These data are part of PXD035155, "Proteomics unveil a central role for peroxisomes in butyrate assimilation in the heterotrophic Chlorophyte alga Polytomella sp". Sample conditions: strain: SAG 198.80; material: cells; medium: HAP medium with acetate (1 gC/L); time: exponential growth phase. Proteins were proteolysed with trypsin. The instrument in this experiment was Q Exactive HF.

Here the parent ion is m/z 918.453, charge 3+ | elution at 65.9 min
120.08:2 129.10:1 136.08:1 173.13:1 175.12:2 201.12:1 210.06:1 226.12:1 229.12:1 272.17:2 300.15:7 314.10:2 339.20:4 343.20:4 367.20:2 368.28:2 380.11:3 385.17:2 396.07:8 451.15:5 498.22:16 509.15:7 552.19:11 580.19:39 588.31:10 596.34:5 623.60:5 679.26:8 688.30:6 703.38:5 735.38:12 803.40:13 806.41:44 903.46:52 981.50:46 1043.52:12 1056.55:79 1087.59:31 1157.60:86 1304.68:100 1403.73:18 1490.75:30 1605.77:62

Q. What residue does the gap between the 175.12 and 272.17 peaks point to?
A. Observed 97.05, residue mass 97.05, matched to proline (P).

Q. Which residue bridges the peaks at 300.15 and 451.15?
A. Gap of 151.00 observed, consistent with residue mass 150.99 for cysteine (C) with trioxidation.

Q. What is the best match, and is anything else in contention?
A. ALDC(triox)EVIGVSIDSVFTHLAFSQTPR - high

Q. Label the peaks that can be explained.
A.
imm(F) 120.08
internal SI-CO 173.13
y1 175.12
internal SI 201.12
internal LD 229.12
y2 272.17
b3 300.15
internal LDC(triox) 380.11
internal DC(triox)E 396.07
b4 451.15
internal LDC(triox)E 509.15
a5 552.19
b5 580.19
y5 588.31
b6 679.26
y6 735.38
y14 2+ 803.40
y7 806.41
y16 2+ 903.46
y18 2+ 981.50
y9 1056.55
y20 2+ 1087.59
y10 1157.60
y11 1304.68
y12 1403.73
y13 1490.75

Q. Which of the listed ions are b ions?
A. b3, b4, b5 and b6.

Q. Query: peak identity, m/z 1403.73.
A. m/z: 1403.73 | Ion: y12 | Description: the last 12 residues (VFTHLAFSQTPR), charge 1+